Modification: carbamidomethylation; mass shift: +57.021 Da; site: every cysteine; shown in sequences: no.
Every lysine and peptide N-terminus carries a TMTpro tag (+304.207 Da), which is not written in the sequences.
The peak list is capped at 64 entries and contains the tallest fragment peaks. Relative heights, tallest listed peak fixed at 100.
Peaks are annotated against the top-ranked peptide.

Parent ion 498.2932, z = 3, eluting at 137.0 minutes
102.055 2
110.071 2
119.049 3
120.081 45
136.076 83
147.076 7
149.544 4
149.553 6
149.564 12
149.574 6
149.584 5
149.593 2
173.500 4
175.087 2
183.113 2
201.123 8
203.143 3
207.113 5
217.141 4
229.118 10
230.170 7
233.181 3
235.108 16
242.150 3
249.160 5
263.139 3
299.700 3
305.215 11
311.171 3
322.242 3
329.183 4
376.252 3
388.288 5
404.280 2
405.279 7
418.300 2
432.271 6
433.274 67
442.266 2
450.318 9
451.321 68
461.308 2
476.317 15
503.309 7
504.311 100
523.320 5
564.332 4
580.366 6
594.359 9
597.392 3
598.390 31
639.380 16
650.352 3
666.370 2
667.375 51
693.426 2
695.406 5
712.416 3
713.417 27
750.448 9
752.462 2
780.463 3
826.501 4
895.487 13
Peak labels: 451.321 [y1 +K]; 598.390 [y2 +F]; 299.700 [y2(2+)]; 713.417 [y3 +D]; 826.501 [y4 +L]; 433.274 [b1 +Q]; 504.311 [b2 +A]; 667.375 [b3 +Y]; 780.463 [b4 +L]; 895.487 [b5 +D]; 695.406 [y3-18]; 650.352 [b3-17]; 405.279 [a1]; 476.317 [a2]; 639.380 [a3]; 752.462 [a4]; 201.123 [LD-28 internal]; 207.113 [AY-28 internal]; 229.118 [LD internal]; 235.108 [AY internal]; 120.081 [Imm-F]; 136.076 [Imm-Y]; 305.215 [cleaved tag]
Best candidate: QAYLDFK
Conf.: 0.98
Elemental formula: C58[13C]14H111N11[15N]4O18; Error: -0.3 ppm; Share of listed intensity explained: 77%; Bond coverage: 6 of 6; From protein: DnaJ homolog subfamily C member 9 (Dnajc9, Q91WN1); Location: 132-138

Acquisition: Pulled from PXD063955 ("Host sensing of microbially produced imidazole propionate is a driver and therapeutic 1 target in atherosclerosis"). Origin (species): Mus musculus. Proteins were digested with trypsin. Data were collected with HCD fragmentation on Orbitrap Fusion.